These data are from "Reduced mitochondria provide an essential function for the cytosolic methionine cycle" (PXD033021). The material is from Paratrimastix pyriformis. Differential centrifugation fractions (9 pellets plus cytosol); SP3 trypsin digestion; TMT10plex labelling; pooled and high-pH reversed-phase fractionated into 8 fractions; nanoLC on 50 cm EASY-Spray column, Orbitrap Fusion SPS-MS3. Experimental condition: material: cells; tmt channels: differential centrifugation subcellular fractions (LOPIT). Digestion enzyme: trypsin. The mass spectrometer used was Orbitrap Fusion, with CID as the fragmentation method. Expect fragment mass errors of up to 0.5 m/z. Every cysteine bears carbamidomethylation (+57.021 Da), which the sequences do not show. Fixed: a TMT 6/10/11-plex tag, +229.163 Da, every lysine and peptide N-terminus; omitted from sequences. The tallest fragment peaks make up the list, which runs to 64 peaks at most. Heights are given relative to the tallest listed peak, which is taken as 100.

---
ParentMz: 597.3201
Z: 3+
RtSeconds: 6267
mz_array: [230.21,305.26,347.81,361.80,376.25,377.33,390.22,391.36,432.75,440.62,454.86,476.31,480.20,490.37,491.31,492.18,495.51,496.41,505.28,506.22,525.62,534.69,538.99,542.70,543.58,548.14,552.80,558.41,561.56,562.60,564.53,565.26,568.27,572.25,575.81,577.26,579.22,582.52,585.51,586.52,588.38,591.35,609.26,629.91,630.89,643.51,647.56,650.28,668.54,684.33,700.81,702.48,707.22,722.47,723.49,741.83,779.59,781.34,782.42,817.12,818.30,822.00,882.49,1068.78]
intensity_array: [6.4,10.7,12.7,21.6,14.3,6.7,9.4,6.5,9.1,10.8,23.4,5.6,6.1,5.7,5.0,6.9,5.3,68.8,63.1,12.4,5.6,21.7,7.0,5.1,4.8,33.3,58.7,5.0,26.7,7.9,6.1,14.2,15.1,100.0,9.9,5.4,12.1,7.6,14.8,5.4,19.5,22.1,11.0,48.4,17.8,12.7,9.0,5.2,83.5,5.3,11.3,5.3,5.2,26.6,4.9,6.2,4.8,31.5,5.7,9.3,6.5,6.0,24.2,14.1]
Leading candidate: IHEIWTLYDTNR [99%]
Modified residues: only the fixed ones
Elemental formula: C79[13C]4H125N20[15N]O23
Theoretical neutral mass: 1788.9362 Da
Share of listed intensity explained: 52%
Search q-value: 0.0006
From protein: Dynein regulatory complex subunit 3 (PAPYR_6008, A0ABQ8UGE3)
Taxon: Paratrimastix pyriformis
Measured neutral mass: 1788.938 Da
Order taken from the database: I1-H2, T10-R12
Peak identities: y3 (390.22), y4 (505.28), y5 (668.54), y6 (781.34), y7 (882.49), y8 (1068.78), y8 2+ (534.69), b2 (480.20), b3 (609.26), b3 2+ (305.26), b4 (722.47), b4 2+ (361.80), b5 2+ (454.86), b8 2+ (643.51), b9 2+ (700.81), y5-H2O (650.28), y7-H2O 2+ (432.75), b6-H2O 2+ (496.41), b7-H2O 2+ (552.80), y9 2+ or b3-H2O (591.35), y4 M+1 (506.22), b4 M+1 (723.49), y6 M+1 (782.42)